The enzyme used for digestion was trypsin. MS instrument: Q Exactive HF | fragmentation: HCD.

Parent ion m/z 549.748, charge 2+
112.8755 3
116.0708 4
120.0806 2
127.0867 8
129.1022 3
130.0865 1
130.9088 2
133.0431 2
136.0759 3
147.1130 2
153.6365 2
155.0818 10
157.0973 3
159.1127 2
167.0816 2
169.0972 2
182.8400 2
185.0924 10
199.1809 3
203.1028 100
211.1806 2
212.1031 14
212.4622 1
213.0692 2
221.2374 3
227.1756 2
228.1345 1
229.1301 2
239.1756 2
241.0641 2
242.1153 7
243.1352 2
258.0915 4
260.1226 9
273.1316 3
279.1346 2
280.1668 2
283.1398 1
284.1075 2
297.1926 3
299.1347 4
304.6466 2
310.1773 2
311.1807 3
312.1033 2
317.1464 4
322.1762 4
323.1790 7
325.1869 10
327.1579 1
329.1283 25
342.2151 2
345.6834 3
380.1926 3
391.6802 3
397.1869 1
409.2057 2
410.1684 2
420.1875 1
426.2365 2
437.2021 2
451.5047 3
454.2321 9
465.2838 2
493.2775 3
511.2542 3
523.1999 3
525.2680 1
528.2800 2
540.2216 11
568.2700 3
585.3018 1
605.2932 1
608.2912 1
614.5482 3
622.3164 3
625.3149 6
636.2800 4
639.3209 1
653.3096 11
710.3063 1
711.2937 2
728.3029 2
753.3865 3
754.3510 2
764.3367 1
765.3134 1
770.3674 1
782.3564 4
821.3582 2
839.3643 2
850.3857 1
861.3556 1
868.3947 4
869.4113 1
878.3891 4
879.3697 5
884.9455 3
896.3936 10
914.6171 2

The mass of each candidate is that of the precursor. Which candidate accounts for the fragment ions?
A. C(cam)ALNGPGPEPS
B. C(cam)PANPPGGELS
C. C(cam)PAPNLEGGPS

C, i.e. C(cam)PAPNLEGGPS. b and y ions that find a matching peak: 3 for A, 4 for B and 11 for C.

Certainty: firm
Assignments: y2 +PS 203.10; y3 +G 260.12; y4 +G 317.15; y8 770.37; b2 +C(cam)P 258.09; b3 +A 329.13; b5 +PN 540.22; b6 +L 653.31; b7 +E 782.36; b8 +G 839.36; b9 +G 896.39; y2-H2O 185.09; y3-H2O 242.12; y4-H2O 299.13; b5-NH3 523.20; b6-NH3 636.28; b7-H2O 764.34; b8-H2O 821.36; b9-H2O 878.39; b9-NH3 879.37; a1 133.04; a6 625.31; a7 754.35; a9 868.39; int(GP-CO) 127.09; int(GP) 155.08; int(PA) 169.10; int(PN) 212.10; int(NL) 228.13; int(LE) 243.14; int(APN) 283.14; int(PNL) 325.19; int(PAPN) 380.19; int(PNLE) 454.23; int(PAPNL) 493.28; int(PNLEG) 511.25; int(PNLEGG) 568.27; int(PAPNLE) 622.32